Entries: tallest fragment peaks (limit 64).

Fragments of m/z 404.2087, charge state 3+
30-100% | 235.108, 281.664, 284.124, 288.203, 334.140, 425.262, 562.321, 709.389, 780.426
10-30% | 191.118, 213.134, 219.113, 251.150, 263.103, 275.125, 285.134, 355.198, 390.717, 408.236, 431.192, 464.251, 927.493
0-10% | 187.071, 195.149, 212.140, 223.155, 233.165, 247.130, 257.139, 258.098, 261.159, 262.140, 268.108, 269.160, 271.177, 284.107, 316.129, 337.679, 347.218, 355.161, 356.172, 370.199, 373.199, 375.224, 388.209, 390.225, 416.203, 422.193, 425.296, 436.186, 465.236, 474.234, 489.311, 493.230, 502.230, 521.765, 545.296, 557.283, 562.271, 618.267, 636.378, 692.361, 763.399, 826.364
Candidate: PADFAFHHLR
Confidence in the match: confident, 99%
PTMs: none; Calculated mass: 1209.6043 Da; Error: -0.0 ppm; Explained intensity: 88%; Backbone bonds with an ion: 8 of 9; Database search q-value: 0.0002; From protein: NADPH-dependent FMN reductase-like domain-containing protein (CT1462, Q8KCF9); Neutral mass: 1209.604 Da; Termini: one end was not made by the enzyme
Fragment ions: 187.07 [int(AD)], 191.12 [int(FA-CO)], 213.13 [y3++], 219.11 [int(FA)], 223.16 [int(HL-CO)], 235.11 [int(DF-CO)], 247.13 [int(HH-CO)], 251.15 [int(HL)], 257.14 [int(FH-CO)], 263.10 [int(DF)], 271.18 [y2-NH3], 275.13 [int(HH)], 281.66 [y4++], 284.12 [b3], 285.13 [int(FH)], 288.20 [y2], 334.14 [int(ADF)], 355.20 [y5++], 356.17 [int(AFH)], 388.21 [int(HHL)], 390.72 [y6++], 408.24 [y3-NH3], 422.19 [int(FHH)], 425.26 [y3], 431.19 [b4], 464.25 [y7++], 474.23 [a5], 493.23 [int(AFHH)], 502.23 [b5], 521.77 [y8++], 545.30 [y4-NH3], 557.28 [y9++], 562.32 [y4], 692.36 [y5-NH3], 709.39 [y5], 763.40 [y6-NH3], 780.43 [y6], 927.49 [y7]

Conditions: Organism: Chlorobaculum tepidum TLS. Sample conditions: material: whole cell lysate; time: 40 hours post incubation. The digest was prepared with trypsin. Peptide fragmentation: HCD.